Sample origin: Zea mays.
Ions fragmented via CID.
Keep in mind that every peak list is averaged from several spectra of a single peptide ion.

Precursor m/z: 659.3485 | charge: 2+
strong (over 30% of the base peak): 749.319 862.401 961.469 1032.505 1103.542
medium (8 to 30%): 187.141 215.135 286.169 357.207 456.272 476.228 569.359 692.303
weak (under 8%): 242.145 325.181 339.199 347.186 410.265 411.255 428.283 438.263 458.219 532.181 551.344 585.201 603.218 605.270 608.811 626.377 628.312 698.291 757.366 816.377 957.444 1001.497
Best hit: TLAAVLGSEEEAK (0.99)
Mods: none
Stretches of unproven order: E11-K13
Peak assignments: 347.186 is y3, 476.228 is y4, 605.270 is y5, 692.303 is y6, 749.319 is y7, 862.401 is y8, 961.469 is y9, 1032.505 is y10, 1103.542 is y11, 608.811 is y12^2, 215.135 is b2, 286.169 is b3, 357.207 is b4, 456.272 is b5, 569.359 is b6, 626.377 is b7, 458.219 is y4-18, 339.199 is b4-18, 438.263 is b5-18, 551.344 is b6-18, 187.141 is a2, 428.283 is a5, 242.145 is internal-AAV